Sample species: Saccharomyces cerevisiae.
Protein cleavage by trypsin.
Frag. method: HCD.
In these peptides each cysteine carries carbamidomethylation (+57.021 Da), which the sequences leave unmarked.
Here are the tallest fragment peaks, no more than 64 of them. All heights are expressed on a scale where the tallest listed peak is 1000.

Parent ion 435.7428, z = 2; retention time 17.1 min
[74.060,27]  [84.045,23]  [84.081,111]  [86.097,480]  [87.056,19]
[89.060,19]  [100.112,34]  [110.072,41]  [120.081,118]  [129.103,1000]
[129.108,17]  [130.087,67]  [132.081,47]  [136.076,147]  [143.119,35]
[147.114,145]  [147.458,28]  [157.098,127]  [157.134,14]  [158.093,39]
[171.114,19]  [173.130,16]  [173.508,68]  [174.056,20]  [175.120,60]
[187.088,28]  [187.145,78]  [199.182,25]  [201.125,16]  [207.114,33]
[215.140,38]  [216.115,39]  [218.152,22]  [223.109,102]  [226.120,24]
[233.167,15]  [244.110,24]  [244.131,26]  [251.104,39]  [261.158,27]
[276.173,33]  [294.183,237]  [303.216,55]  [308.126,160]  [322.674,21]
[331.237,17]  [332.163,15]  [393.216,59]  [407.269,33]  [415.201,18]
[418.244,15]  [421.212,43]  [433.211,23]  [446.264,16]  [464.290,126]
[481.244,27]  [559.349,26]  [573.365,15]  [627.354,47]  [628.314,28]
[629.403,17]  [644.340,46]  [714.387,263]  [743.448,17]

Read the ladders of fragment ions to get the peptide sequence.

In neutral form, the 2+ precursor at m/z 435.7428 has a mass of 869.471 Da.

The y ions, taken from the C-terminus, build up from water plus a proton (19.018):
y1 147.114: +128.096 = K
y2 294.183: +147.069 = F
y3 407.269: +113.086 = L/I
y4 464.290: +57.021 = G
y5 627.354: +163.064 = Y
y6 714.387: +87.033 = S
Last y ion to whole peptide (MH+): 156.09 = a gap that fits R, or G + V (order open)

The b series goes from the N-terminus, and its starting value is a proton (1.007):
b? 157.098: +156.091 = a gap that fits R, or G + V (order open)
b? 244.131: +87.033 = S

Reading, N- to C-terminus: [156.091]SYGLFK (unresolved stretches are given as masses). L is written for L/I.

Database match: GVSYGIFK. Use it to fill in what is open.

Gap 156.091 -> GV (156.090)
Calculated mass 869.465 Da; observed 869.471 Da.

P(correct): 0.99
Peak annotations: immonium K-NH3 (84.081) | immonium L/I (86.097) | immonium F (120.081) | a2+ (129.103) | y1-NH3+ (130.087) | immonium Y (136.076) | internal GI-CO (143.119) | y1+ (147.114) | b2+ (157.098) | internal GI (171.114) | internal SY-CO (223.109) | b3-H2O+ (226.120) | b3+ (244.131) | internal SY (251.104) | y2-H2O+ (276.173) | y2+ (294.183) | internal SYG (308.126) | y3+ (407.269) | internal SYGI (421.212) | y4+ (464.290) | internal YGIF (481.244) | y5+ (627.354) | y6+ (714.387)